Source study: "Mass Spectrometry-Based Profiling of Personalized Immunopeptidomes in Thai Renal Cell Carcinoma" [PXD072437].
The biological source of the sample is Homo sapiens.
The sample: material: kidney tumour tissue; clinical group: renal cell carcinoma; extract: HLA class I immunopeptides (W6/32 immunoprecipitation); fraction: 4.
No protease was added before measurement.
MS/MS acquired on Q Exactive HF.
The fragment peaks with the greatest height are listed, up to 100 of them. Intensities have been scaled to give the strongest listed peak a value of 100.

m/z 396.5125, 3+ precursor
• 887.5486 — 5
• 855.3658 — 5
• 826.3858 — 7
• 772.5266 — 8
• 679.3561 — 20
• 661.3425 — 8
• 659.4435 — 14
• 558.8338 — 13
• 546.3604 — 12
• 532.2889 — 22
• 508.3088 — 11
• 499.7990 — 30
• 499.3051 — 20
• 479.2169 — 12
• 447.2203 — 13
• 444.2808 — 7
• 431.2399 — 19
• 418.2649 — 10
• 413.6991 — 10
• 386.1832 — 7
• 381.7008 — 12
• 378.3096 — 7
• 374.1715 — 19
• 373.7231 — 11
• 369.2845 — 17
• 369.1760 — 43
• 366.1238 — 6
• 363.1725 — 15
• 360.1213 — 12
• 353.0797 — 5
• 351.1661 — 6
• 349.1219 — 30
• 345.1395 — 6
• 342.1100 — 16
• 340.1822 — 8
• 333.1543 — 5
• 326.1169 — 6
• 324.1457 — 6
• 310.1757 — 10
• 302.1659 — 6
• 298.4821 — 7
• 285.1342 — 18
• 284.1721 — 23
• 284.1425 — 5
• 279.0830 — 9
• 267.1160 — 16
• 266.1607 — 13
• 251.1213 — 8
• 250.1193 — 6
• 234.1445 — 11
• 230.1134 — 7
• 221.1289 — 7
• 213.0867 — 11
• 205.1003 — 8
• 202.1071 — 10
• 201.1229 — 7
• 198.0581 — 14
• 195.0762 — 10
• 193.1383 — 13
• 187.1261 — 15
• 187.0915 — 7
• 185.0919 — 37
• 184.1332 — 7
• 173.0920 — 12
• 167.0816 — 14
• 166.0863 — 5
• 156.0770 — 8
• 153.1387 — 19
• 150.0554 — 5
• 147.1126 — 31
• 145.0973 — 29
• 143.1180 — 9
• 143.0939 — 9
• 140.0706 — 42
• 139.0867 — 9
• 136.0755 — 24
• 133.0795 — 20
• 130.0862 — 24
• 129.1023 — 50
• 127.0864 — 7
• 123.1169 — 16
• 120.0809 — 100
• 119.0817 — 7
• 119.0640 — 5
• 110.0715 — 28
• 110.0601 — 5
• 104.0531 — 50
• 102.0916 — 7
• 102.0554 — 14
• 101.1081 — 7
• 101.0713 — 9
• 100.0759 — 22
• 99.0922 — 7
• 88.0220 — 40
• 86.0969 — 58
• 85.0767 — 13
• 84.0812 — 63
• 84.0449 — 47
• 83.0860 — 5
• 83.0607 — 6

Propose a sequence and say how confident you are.
ETMM[Oxidation]FTFHK - 0.85; alternatively ETM[Oxidation]MFTFHK - 0.10
These differ only in where the modification sits.

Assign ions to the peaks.
imm F at 120.08; imm K-NH3 at 84.08; y1-H2O at 129.10; imm M at 104.05; imm E-H2O at 84.04; y1 at 147.11; imm H at 110.07; y1-NH3 at 130.09; y2 at 284.17; y4 at 532.29; y5 at 679.36; y3 at 431.24; a1 at 102.06; y2-H2O at 266.16; y7-CH4SO++ at 447.22; y7++ at 479.22; y6-CH4SO++ at 381.70; b2-H2O at 213.09; y6++ at 413.70; y5++ at 340.18; y5-H2O at 661.34; TFH internal at 386.18; y6 at 826.39; imm K at 101.11

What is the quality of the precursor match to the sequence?
Compared with the calculated m/z (396.5123), the error amounts to +0.5 ppm.

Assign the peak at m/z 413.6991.
Peak at m/z 413.6991, assigned y6++: the last 6 residues (MFTFHK), charge 2+.

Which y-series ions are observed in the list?
y1, y2, y3, y4, y5, y6 and y7.

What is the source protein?
Protein S100-A10 (S100A10, P60903), residues 10 to 18.